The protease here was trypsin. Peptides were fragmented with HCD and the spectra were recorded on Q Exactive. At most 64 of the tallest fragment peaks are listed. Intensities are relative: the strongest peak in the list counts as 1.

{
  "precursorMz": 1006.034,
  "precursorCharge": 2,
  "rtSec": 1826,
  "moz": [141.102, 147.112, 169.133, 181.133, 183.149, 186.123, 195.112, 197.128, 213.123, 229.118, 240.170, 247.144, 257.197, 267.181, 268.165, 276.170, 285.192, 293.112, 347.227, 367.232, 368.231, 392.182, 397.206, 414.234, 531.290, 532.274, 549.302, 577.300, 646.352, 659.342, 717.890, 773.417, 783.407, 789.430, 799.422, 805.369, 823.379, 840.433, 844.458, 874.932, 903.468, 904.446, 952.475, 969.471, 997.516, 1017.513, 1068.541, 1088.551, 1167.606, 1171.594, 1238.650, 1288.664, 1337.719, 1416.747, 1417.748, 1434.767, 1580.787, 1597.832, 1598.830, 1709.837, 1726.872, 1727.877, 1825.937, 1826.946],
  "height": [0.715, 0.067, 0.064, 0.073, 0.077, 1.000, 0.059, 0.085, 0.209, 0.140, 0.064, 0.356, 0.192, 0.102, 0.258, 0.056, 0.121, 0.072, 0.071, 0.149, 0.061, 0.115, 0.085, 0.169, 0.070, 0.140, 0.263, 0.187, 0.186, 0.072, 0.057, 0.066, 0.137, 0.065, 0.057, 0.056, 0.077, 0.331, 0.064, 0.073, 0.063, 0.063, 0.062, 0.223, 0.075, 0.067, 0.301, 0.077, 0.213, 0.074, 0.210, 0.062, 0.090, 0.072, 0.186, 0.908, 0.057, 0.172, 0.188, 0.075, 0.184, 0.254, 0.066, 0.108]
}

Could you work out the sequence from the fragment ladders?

At charge 2+, a precursor m/z of 1006.034 gives a neutral mass of 2010.053 Da.

y-ion ladder, read starting at the C-terminus, from H2O plus a proton (19.018):
y1 147.112: +128.094 = K
y3 347.227: +200.115 = maybe L/I + S, or T + V; order not shown
y ion 646.352: +299.125 = a gap of unknown composition
y ion 783.407: +137.055 = H
y ion 840.433: +57.026 = G
y ion 969.471: +129.038 = E
y ion 1068.541: +99.070 = V
y ion 1167.606: +99.065 = V
y ion 1238.650: +71.044 = A
y ion 1337.719: +99.069 = V
y ion 1434.767: +97.048 = P
y ion 1597.832: +163.065 = Y
y ion 1726.872: +129.040 = E
y ion 1825.937: +99.065 = V
Intact peptide (MH+) less the final y ion: 185.12 = K with the terminal +57.02

b ions in order from the N-terminus, measured from a proton (1.007):
b1 186.123: +185.116 = K with the terminal +57.02
b2 285.192: +99.069 = V
b3 414.234: +129.042 = E
b4 577.300: +163.066 = Y
b6 773.417: +196.117 = maybe P + V; order not shown
b7 844.458: +71.041 = A

So far the sequence reads [Carbamidomethyl]-KVEYPVAVVEGH<299.125><200.115>K, with masses in place of the unread parts.

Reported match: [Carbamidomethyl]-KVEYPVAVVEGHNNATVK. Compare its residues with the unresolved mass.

299.125 = NNA (calculated 299.123)
200.115 = TV (calculated 200.116)
Calculated mass 2010.053 Da; observed 2010.053 Da.

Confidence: 90%
Fragment ions: y1 = 147.112, y3 = 347.227, y6 = 646.352, y7 = 783.407, y8 = 840.433, y9 = 969.471, y10 = 1068.541, y11 = 1167.606, y12 = 1238.650, y13 = 1337.719, y14 = 1434.767, y14^2+ = 717.890, y15 = 1597.832, y15^2+ = 799.422, y16 = 1726.872, y17 = 1825.937, b1 = 186.123, b2 = 285.192, b3 = 414.234, b4 = 577.300, b6 = 773.417, b7 = 844.458, y14-18 = 1416.747, y14-17 = 1417.748, y15-17 = 1580.787, y16-17 = 1709.837, b2-18 = 267.181, b2-17 = 268.165, b3-17 = 397.206, b16-17^2+ = 874.932, a2 = 257.197, a4 = 549.302, parent-17^2+ = 997.516, internal PV-28 = 169.133, internal PV = 197.128, internal VE = 229.118, internal EY = 293.112, internal PVAV = 367.232, internal VEY = 392.182, y15 isotope = 1598.830, y16 isotope = 1727.877, y17 isotope = 1826.946